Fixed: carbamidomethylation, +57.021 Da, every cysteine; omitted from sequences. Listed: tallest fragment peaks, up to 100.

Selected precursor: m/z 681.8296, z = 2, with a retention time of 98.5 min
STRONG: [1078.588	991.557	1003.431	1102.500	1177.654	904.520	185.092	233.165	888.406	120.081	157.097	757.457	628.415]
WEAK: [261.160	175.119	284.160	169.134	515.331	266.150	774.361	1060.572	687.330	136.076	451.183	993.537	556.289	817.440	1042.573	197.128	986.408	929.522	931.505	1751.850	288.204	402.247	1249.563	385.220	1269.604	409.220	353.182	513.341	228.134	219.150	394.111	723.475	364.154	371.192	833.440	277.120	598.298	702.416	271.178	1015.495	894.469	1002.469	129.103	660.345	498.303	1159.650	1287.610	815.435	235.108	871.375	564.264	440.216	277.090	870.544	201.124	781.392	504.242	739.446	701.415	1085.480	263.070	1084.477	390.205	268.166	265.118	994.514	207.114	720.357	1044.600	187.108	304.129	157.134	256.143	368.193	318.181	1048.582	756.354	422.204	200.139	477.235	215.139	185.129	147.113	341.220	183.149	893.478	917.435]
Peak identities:
  175.119 y1 +R
  409.220 y3 +SF
  556.289 y4 +F
  687.330 y5 +M
  774.361 y6 +S
  888.406 y7 +N
  1003.431 y8 +D
  1102.500 y9 +V
  1249.563 y10 +F
  261.160 b2 +LF
  756.354 y6-H2O
  871.375 y7-NH3
  986.408 y8-NH3
  1085.480 y9-NH3
  233.165 a2
  120.081 immonium F
ID: LFVDNSMFSFR
Probability correct: 0.99
Mods: none | Theoretical neutral mass: 1361.6438 Da | Precursor error: +0.6 ppm | Intensity explained: 28% | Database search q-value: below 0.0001 | Source protein: PLAT domain-containing protein (g.17164, A0A1B6EYU3) | Position in protein: 1406-1416 | Residues the ladder does not order: S9-F10
Likely interfering peptide: KFETVDLPLAGFEPYYR, 3+, precursor 682.35. Ions: y4 598.298, b6 720.357, b7 833.440, y8 1002.469

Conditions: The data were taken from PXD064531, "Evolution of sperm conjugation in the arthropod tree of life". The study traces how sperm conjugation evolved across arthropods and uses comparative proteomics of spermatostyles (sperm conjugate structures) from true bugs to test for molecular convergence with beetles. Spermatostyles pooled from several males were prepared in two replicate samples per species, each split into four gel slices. The sample: organism: Cuerna striata; material: spermatostyles (pooled from several males); extract: SDS-PAGE gel slice, in-gel tryptic digest; fraction: gel slice 4. The digest was prepared with trypsin. Mass spectrometer: Orbitrap Fusion Lumos.